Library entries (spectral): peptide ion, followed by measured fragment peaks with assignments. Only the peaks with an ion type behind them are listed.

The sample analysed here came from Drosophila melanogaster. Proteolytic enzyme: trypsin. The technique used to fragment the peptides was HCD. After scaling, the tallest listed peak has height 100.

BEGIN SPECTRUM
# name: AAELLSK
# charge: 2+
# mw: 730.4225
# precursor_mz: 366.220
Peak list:
(102.056, 21) imm. E
(115.087, 100) a2
(129.103, 60) y1-H2O
(130.087, 28) y1-NH3
(143.082, 64) b2
(147.113, 42) y1
(173.093, 12) int(AE-CO)
(201.088, 18) int(AE)
(201.124, 11) int(LS)
(215.140, 18) int(EL-CO)
(216.135, 12) y2-H2O
(234.146, 75) y2
(243.135, 19) int(EL)
(272.125, 14) b3
(314.172, 16) int(AEL)
(347.230, 35) y3
(460.315, 31) y4
(571.347, 21) y5-H2O
(589.358, 63) y5
(660.395, 41) y6
END SPECTRUM
Conf.: very strong

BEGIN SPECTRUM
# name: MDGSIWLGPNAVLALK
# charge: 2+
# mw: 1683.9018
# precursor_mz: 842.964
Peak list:
(104.054, 17) imm. M
(129.103, 51) y1-H2O
(130.087, 14) y1-NH3
(147.114, 22) y1
(159.092, 16) imm. W
(240.136, 15) int(GSI-H2O)
(247.076, 11) b2
(258.146, 34) int(GSI)
(304.098, 12) b3
(373.119, 33) b4-H2O
(391.128, 13) b4
(444.320, 18) y4
(825.525, 25) y8
(882.546, 100) y9
(995.630, 42) y10
(1181.709, 50) y11
END SPECTRUM
Conf.: very strong

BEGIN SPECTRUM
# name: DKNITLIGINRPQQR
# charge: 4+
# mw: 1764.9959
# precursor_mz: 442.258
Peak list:
(101.072, 8) imm. Q
(175.120, 16) y1
(399.722, 8) y6^2
(456.265, 10) y7^2
(471.260, 7) b4
(484.775, 100) y8^2
(528.290, 17) y4
(541.318, 36) y9^2
(554.296, 13) b5-H2O
(572.306, 11) b5
(597.860, 21) y10^2
(667.376, 8) b6-H2O
(685.392, 13) b6
(781.410, 9) y6-NH3
END SPECTRUM
Conf.: very strong

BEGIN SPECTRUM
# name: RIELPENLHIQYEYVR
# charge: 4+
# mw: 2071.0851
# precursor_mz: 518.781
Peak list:
(102.056, 11) imm. E
(110.072, 26) imm. H
(136.076, 82) imm. Y
(175.120, 21) y1
(199.108, 11) int(PE-CO)
(227.104, 11) int(PE)
(251.152, 9) int(LH)
(270.193, 11) b2
(341.146, 11) int(PEN)
(371.242, 15) a3
(399.237, 100) b3
(437.251, 24) y3
(484.327, 26) a4
(512.324, 73) b4
(566.294, 10) y4
(591.293, 12) int(PENLH)
(729.360, 18) y5
(738.426, 8) b6
(840.390, 10) y6-NH3
(857.422, 28) y6
(970.501, 33) y7
(1107.558, 14) y8
END SPECTRUM
Conf.: very strong